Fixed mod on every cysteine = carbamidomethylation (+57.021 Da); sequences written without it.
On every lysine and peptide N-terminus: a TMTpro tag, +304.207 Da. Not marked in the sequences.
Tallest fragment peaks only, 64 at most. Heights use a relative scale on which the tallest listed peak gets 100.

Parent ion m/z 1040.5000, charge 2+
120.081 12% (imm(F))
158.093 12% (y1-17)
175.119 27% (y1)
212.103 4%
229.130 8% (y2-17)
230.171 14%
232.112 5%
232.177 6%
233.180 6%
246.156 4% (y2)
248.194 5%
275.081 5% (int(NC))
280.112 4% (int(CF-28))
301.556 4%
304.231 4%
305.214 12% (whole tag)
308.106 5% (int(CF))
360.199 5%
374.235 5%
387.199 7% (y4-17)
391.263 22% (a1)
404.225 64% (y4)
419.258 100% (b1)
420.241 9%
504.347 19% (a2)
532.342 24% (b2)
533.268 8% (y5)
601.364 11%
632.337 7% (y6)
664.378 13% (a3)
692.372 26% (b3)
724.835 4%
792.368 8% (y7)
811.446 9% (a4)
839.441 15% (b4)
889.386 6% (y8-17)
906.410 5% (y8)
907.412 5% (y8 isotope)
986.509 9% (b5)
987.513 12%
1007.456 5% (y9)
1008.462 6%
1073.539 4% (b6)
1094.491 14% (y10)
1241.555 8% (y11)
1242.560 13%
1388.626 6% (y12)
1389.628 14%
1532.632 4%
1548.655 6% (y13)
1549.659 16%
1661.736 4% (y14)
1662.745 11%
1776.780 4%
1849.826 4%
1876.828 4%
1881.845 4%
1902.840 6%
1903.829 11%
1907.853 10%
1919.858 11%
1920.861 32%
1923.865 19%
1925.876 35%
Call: NICFFSTNCVEGTAR
Reliability: very strong
Precursor error: +0.8 ppm
Intensity explained: 62%
Backbone bonds with an ion: 13 of 14
Protein's organism: Rattus norvegicus
Precursor neutral mass: 2078.985 Da
Order taken from the database: G12-T13

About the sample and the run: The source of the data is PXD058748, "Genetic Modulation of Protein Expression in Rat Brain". Species sampled: Rattus norvegicus. Recorded for this sample: material: whole brain. Digestion protease: trypsin. The measurements used Orbitrap Fusion as the mass spectrometer and HCD for fragmentation.